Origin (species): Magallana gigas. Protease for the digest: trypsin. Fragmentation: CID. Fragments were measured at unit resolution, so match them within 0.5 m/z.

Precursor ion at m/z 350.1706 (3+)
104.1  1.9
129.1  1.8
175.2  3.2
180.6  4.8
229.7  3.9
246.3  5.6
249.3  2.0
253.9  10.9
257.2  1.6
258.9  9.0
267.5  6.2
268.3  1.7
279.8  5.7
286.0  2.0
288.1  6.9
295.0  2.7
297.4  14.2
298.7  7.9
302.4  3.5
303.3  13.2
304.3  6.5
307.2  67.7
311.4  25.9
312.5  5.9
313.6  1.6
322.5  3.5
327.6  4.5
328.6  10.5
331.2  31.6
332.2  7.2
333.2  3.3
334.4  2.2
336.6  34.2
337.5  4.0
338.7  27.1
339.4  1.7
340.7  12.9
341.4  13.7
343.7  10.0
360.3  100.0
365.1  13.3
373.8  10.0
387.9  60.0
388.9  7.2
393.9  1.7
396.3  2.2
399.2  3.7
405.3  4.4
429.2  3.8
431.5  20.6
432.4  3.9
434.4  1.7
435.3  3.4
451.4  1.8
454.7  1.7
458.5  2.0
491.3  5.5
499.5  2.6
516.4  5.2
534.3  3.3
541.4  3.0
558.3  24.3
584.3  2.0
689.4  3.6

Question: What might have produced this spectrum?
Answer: KEWNMGQR (prob. 98%)

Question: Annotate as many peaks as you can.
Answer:
175.2 → y(1)
303.3 → y(2)
360.3 → y(3)
491.3 → y(4)
246.3 → y(4)++
396.3 → y(6)++
558.3 → b(4)
279.8 → b(4)++
689.4 → b(5)
373.8 → b(6)++
336.6 → b(5)-H2O++ or b(5)-NH3++
365.1 → b(6)-H2O++ or b(6)-NH3++

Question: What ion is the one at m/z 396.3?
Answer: m/z 396.3, ion y(6)++, the last 6 residues (WNMGQR), charge 2+.

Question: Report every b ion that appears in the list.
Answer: b4, b5 and b6.

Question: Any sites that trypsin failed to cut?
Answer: Number missed: 1, directly after K1.

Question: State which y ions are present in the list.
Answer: y1, y2, y3, y4 and y6.